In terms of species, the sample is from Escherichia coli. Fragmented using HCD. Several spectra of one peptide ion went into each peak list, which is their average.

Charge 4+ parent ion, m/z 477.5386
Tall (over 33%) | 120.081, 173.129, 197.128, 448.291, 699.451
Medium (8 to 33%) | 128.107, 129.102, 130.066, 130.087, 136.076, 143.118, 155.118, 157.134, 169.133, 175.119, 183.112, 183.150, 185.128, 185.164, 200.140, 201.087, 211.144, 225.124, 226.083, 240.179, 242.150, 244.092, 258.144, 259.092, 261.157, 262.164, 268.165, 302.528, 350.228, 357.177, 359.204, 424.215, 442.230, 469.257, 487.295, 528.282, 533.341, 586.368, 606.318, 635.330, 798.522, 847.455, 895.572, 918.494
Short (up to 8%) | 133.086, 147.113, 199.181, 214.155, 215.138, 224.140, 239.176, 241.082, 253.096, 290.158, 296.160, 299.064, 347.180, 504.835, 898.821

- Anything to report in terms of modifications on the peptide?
  None to report.

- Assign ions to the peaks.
  175.119 [y1] | 359.204 [y3] | 487.295 [y4] | 586.368 [y5] | 699.451 [y6] | 350.228 [y6²⁺] | 798.522 [y7] | 895.572 [y8] | 448.291 [y8²⁺] | 504.835 [y9²⁺] | 533.341 [y10²⁺] | 242.150 [b2] | 442.230 [b4] | 224.140 [b2-H2O] | 225.124 [b2-NH3] | 296.160 [b3-NH3] | 424.215 [b4-H2O] | 214.155 [a2] | 258.144 [internal SLG] | 268.165 [internal GLP]

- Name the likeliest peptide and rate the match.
  QLAEISSLGLPVIVKPSR - 99%

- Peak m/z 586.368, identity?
  The peak at m/z 586.368 is y5: the last 5 residues (VKPSR), charge 1+.

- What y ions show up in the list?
  y1, y3, y4, y5, y6, y7, y8, y9 and y10.

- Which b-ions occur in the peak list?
  b2 and b4.